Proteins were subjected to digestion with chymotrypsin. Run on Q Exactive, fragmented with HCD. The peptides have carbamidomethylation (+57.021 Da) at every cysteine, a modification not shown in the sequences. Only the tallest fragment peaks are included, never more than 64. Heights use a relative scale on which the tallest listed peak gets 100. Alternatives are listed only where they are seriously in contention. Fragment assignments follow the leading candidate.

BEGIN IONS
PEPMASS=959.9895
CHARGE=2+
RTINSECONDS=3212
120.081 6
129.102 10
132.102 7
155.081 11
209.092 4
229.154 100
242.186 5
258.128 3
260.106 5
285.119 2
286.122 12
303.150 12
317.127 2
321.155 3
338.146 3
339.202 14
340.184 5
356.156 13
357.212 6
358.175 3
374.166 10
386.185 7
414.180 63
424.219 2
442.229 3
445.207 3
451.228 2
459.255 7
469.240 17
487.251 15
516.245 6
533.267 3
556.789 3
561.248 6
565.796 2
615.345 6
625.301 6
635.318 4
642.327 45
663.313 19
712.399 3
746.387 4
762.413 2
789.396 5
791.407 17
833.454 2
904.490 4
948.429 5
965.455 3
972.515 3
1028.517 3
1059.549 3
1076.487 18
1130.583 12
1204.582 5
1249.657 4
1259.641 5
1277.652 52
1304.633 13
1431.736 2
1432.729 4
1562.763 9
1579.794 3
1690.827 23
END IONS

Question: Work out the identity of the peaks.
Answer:
229.15: y_2
414.18: internal-PGMQ
1277.65: b_13
642.33: y_6
1690.83: b_17
663.31: internal-PPYSAF
469.24: b_6-H2O
487.25: b_6
339.20: y_3-H2O
1304.63: y_12
356.16: b_5-H2O
1130.58: b_12
286.12: internal-PGM
155.08: internal-PG
374.17: b_5
1562.76: b_16
132.10: y_1
459.26: a_6
120.08: imm. F
516.25: internal-PPYSA
615.35: b_7
625.30: y_6-NH3
357.21: y_3
340.18: y_3-NH3
242.19: internal-LK
1259.64: b_13-H2O
260.11: internal-MQ
789.40: y_7
1432.73: y_13
1249.66: a_13
1059.55: b_11
445.21: internal-PPYS
358.18: internal-PPY
556.79: b_12-H2O++
712.40: b_8
972.52: b_10
285.12: b_4-H2O
317.13: internal-GMQ
1431.74: b_15
565.80: b_12++

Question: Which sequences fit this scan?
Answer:
* SGGTALKPPYSAFPGMQPL | 99%

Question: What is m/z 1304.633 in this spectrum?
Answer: Ion y_12 is the peak at m/z 1304.633: the last 12 residues (PPYSAFPGMQPL), charge 1+.

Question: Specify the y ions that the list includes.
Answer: y1, y2, y3, y6, y7, y12 and y13.

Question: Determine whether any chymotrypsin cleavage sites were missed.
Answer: 2 in total, after L6 and Y10.

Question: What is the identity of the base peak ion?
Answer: m/z 229.154 = y_2; the last 2 residues (PL), charge 1+.